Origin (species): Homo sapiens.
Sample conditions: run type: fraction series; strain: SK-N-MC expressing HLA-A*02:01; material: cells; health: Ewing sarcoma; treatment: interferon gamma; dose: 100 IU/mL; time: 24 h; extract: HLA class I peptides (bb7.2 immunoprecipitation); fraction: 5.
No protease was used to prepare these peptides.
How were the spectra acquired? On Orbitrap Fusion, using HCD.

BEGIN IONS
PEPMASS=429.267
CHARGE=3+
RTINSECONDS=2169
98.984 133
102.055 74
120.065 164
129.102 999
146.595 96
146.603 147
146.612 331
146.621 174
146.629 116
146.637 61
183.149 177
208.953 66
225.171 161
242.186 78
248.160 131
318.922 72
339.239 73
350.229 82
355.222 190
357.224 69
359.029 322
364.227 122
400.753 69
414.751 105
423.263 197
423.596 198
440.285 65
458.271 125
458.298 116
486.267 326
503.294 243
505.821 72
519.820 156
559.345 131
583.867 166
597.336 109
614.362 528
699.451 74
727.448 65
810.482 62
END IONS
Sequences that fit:
#1 RLSEKITPLKT (0.99)
Modifications: none | Calculated monoisotopic mass: 1284.7765 Da | Bond coverage: 7 of 10 | Taxon: Homo sapiens | Neutral mass: 1284.779 Da | Residues the ladder does not order: R1-S3, P8-L9
Labelled peaks:
102.055,y1-H2O+
120.065,y1+
242.186,internal KI
248.160,y2+
339.239,internal PLK
355.222,b6-H2O++
357.224,b3+
364.227,b6++
414.751,b7++
423.263,prec-H2O+++
423.596,prec-H2O+++ isotope
440.285,y4-H2O+
458.271,a4+
458.298,y4+
486.267,b4+
519.820,b9++
559.345,y5+
583.867,b10++
597.336,b5-NH3+
614.362,b5+
699.451,a6+
727.448,b6+
810.482,b7-H2O+